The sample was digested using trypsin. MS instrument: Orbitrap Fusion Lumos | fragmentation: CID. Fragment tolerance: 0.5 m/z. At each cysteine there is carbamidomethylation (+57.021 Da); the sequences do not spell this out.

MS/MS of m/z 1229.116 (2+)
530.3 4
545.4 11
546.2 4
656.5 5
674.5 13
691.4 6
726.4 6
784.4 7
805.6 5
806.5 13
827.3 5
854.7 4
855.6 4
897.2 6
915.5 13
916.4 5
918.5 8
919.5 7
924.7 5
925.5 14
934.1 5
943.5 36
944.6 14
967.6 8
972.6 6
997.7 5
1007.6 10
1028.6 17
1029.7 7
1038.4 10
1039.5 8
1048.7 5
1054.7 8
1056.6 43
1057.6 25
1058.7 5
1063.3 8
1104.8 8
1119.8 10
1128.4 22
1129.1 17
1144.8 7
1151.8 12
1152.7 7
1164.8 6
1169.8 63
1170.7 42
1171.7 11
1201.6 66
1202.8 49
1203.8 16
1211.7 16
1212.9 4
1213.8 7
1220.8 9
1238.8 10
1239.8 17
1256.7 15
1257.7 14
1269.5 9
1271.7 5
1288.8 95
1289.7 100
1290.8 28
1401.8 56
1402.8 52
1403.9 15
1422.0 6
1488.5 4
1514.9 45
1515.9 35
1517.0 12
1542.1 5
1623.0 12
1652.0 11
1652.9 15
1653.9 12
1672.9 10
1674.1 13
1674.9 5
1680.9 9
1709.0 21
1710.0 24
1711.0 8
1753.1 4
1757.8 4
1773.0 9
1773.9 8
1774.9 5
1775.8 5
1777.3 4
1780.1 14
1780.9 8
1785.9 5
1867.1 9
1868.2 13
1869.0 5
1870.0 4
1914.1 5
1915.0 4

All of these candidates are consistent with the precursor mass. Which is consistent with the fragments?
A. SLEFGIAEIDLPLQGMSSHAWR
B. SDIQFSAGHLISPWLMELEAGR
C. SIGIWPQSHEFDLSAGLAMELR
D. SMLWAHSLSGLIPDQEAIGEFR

B

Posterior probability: 99%
Assigned peaks:
ion	m/z
y11	1288.8
y10	1201.6
b11	1169.8
y12	1401.8
y12 isotope	1402.8
y10 isotope	1202.8
y13	1514.9
b10	1056.6
b11 isotope	1170.7
b9	943.5
y13 isotope	1515.9
b10 isotope	1057.6
y15 isotope	1710.0
y20 2+	1128.4
y15	1709.0
a10	1028.6
b15	1652.9
b12	1256.7
b12 isotope	1257.7
b9 isotope	944.6
y16	1780.1
b9-H2O	925.5
a9	915.5
b8	806.5
y6	674.5
b15 isotope	1653.9
y14	1652.0
y5	545.4
b12-H2O	1238.8
y18 2+	1007.6
y17	1867.1
y8	918.5
y16 isotope	1780.9
y7	805.6
y17 2+	934.1
y11-NH3	1271.7
y6-H2O	656.5
y5 isotope	546.2